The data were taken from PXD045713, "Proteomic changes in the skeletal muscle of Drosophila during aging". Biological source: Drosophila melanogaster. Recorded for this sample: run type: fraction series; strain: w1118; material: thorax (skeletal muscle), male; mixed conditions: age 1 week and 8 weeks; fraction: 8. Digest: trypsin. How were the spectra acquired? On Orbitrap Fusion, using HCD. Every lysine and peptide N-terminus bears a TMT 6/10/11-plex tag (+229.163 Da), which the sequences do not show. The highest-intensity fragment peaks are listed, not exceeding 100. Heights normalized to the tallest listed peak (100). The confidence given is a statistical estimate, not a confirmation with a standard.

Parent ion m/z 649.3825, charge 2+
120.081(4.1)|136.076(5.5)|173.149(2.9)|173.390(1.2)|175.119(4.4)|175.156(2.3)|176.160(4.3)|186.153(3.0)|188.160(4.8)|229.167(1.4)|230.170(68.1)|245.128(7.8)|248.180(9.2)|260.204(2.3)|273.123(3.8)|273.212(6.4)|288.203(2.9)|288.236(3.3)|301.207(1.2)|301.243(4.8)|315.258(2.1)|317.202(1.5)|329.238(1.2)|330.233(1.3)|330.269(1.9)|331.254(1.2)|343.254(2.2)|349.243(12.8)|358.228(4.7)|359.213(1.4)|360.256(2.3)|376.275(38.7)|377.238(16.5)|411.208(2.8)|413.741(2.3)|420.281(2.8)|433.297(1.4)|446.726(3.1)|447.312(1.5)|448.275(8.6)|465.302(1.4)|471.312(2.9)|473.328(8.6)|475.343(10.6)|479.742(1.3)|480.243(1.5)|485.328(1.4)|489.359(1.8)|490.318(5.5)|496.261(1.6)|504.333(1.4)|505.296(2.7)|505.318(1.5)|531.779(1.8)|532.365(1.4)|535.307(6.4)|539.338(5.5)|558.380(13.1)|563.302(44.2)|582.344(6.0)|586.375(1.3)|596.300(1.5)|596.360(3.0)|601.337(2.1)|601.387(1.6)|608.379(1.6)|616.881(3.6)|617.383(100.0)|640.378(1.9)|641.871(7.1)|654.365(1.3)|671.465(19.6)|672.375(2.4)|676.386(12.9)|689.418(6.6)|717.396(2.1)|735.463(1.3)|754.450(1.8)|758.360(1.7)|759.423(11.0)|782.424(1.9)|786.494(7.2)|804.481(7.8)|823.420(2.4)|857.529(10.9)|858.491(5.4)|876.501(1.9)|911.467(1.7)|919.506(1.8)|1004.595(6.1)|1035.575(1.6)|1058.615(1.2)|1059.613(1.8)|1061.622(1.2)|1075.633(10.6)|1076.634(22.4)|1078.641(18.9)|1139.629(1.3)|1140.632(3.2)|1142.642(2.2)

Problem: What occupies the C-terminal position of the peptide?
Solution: Lysine [K].

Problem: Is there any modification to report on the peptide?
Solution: Yes, specifically oxidation on M5.

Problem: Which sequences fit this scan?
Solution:
#1 FADLM[Oxidation]VK - very high, 99%

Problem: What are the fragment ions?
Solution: 120.081 (imm F), 230.170 (intact tag), 349.243 (a1), 376.275 (y1), 377.238 (b1), 420.281 (a2), 448.275 (b2), 475.343 (y2), 535.307 (a3), 558.380 (y3-CH4SO), 563.302 (b3), 617.383 (parent-CH4SO^2+), 640.378 (parent-H2O^2+), 671.465 (y4-CH4SO), 676.386 (b4), 735.463 (y4), 759.423 (b5-CH4SO), 786.494 (y5-CH4SO), 823.420 (b5), 857.529 (y6-CH4SO), 858.491 (b6-CH4SO)

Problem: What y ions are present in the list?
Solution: y1, y2 and y4.

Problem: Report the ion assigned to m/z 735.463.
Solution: m/z 735.463: y4, the last 4 residues (LMVK), charge 1+.

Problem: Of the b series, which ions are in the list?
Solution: b1, b2, b3, b4 and b5.

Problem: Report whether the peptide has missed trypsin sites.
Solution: None present.